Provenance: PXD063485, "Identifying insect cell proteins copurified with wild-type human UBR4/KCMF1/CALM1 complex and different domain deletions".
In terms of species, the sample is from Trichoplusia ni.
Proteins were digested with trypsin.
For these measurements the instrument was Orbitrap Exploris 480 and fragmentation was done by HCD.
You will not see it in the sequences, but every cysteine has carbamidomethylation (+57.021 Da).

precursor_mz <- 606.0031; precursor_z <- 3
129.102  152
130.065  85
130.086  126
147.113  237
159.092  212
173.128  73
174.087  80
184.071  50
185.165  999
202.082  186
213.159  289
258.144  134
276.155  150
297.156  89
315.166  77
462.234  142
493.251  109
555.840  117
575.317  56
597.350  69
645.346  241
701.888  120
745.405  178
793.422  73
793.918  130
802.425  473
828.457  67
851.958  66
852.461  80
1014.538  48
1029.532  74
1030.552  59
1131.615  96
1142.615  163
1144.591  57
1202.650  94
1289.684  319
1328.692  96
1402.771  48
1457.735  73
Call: LVNSISATERVALWEK, probability 99%
Mods: none; Formula: C81H134N22O25; Calculated monoisotopic mass: 1814.9890 Da; Error: -0.9 ppm; Share of listed intensity explained: 80%; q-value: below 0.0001; Measured neutral mass: 1814.987 Da; Residues whose order the peaks leave open: T8-A12
Interpreted peaks:
y1-H2O	129.102
y1-NH3	130.086
y1	147.113
imm. W	159.092
NS-CO internal	174.087
NS-H2O internal	184.071
a2	185.165
NS internal	202.082
b2	213.159
y2-H2O	258.144
y2	276.155
y5-NH3^2	315.166
y3	462.234
y4	575.317
y11^2	645.346
y12^2	701.888
y13^2	745.405
y14-H2O^2	793.422
y14-NH3^2	793.918
y14^2	802.425
y15^2	851.958
y15^2+i	852.461
y9	1131.615
y10	1202.650
y11	1289.684
y12	1402.771